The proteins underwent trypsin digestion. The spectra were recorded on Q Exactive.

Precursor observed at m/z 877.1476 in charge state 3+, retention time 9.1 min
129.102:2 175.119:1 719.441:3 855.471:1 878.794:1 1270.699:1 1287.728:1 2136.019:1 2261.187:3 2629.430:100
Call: VLRPGSSASLTCVAPLSGVDFQLRR [weak]
Measured neutral mass: 2628.421 Da
Peaks accounted for:
* 175.12 = y1
* 719.44 = y5
* 855.47 = b9
* 1270.70 = y11-NH3
* 1287.73 = y11
* 2261.19 = y22
* 2629.43 = prec